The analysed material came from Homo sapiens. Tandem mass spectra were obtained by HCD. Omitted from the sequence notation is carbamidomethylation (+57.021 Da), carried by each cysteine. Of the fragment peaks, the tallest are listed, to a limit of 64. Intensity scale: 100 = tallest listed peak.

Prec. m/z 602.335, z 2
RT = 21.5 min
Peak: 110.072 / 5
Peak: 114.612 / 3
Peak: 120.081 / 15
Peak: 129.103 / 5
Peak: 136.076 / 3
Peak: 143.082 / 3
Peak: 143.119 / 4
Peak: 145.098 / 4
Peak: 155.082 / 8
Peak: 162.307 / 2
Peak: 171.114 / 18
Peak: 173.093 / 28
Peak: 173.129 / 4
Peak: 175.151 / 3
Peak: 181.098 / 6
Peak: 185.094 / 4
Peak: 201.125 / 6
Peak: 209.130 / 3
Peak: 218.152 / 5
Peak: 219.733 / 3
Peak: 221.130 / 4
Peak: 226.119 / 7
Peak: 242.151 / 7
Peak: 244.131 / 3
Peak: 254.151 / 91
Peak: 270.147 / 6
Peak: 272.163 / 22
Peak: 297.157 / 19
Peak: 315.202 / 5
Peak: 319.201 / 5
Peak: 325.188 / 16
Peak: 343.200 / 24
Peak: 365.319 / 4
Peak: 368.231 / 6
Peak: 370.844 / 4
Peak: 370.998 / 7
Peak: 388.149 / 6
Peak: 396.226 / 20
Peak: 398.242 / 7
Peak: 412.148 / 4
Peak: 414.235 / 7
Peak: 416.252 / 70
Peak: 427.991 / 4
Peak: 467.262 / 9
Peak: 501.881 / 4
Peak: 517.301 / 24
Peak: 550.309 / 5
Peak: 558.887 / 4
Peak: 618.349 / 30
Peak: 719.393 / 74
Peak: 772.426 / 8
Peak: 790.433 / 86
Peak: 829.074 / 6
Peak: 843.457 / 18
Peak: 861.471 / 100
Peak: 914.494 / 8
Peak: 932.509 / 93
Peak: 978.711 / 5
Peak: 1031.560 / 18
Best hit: ATVAAATTTPTAK
Certainty: 0.99
Theoretical neutral mass: 1202.6507 Da | Share of listed intensity explained: 84% | Backbone bonds with an ion: 10 of 12 | Protein: Protein Smaug homolog 2 (SAMD4B, Q5PRF9) | Protein positions: 399-411 | Protein's organism: Homo sapiens | Neutral mass: 1202.655 Da
Peak labels: {"y1-H2O": 129.103, "internal-AA": 143.082, "internal-VA-CO": 143.119, "a2": 145.098, "b2-H2O": 155.082, "internal-VA": 171.114, "b2": 173.093, "y2-NH3": 201.125, "y2": 218.152, "internal-AAT-H2O": 226.119, "internal-VAA": 242.151, "internal-AAT": 244.131, "b3-H2O": 254.151, "internal-PTA": 270.147, "b3": 272.163, "a4": 315.202, "y3": 319.201, "b4-H2O": 325.188, "b4": 343.200, "b5-H2O": 396.226, "y4-H2O": 398.242, "b5": 414.235, "y4": 416.252, "b6-H2O": 467.262, "y5": 517.301, "y6": 618.349, "y7": 719.393, "y8-H2O": 772.426, "y8": 790.433, "y9-H2O": 843.457, "y9": 861.471, "y10-H2O": 914.494, "y10": 932.509}